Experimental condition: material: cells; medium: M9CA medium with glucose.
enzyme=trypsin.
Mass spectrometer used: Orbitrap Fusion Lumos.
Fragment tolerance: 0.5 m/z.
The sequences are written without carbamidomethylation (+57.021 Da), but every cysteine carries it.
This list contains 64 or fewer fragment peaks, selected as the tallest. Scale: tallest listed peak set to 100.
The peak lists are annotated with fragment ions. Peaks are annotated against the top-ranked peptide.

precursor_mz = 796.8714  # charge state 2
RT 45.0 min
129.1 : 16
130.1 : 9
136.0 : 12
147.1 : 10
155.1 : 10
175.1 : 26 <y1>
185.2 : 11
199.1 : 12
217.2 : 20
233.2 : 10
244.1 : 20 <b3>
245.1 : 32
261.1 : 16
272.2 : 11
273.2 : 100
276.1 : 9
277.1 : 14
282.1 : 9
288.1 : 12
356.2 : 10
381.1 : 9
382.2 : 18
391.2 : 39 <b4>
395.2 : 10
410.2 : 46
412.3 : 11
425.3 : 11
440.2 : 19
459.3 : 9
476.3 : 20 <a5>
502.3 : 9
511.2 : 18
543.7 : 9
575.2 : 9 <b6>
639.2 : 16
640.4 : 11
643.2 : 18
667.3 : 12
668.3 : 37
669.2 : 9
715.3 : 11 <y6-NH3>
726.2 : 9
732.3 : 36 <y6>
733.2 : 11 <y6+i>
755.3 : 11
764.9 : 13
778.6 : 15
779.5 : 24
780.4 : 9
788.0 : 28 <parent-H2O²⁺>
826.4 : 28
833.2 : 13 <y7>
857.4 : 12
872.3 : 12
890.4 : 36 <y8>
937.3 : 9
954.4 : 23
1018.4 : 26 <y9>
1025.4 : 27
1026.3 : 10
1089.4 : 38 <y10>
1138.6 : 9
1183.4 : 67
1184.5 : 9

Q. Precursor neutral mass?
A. The calculation (m/z − 1.00728) × 2 returns 1591.728 Da.

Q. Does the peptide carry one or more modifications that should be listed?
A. The answer is yes: oxidation on M4 and oxidation on M14.

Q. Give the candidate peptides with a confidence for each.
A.
1. GGEM[Oxidation]IAQGTPAELM[Oxidation]R (confidence 0.99)

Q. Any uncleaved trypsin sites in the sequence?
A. Zero missed sites.

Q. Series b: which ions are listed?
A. b3, b4 and b6.

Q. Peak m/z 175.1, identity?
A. m/z 175.1 is y1: the last residue (R), charge 1+.